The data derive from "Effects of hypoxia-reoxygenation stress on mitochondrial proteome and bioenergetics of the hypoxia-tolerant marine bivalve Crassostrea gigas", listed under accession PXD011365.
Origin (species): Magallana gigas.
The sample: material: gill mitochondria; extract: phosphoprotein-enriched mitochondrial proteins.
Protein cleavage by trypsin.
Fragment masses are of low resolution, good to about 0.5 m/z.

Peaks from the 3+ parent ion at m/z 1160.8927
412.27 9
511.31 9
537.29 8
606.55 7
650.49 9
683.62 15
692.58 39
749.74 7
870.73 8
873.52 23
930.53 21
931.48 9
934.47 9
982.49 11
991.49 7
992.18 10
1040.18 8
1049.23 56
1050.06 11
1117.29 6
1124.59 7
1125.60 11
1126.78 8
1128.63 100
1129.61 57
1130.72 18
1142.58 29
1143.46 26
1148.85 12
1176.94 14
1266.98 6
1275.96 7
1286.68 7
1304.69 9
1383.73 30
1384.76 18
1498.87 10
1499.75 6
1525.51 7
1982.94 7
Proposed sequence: LATEQSEEQVLHMEDLQDPGTPTGPPLEYVR via the M+1 peak, low, 60%; else LATEQSEEQVLHMEDLQ(deam)DPGTPTGPPLEYVR, very low, 10%; else LATEQ(deam)SEEQVLHMEDLQDPGTPTGPPLEYVR, very low, 5%; else LATEQSEEQ(deam)VLHMEDLQDPGTPTGPPLEYVR, very low, 5%
Observed mass: 3479.656 Da (M+1 peak)
Identified fragments (top candidate): 873.52 -> y7, 930.53 -> y8, 1128.63 -> y10, 1286.68 -> y12, 1383.73 -> y13, 692.58 -> y13 2+, 1498.87 -> y14, 683.62 -> b12 2+, 991.49 -> b17 2+, 1049.23 -> b18 2+, 1176.94 -> b21 2+, 1275.96 -> b23 2+, 982.49 -> b17-H2O 2+, 1040.18 -> b18-H2O 2+, 931.48 -> y8 isotope, 1129.61 -> y10 isotope, 1384.76 -> y13 isotope, 1499.75 -> y14 isotope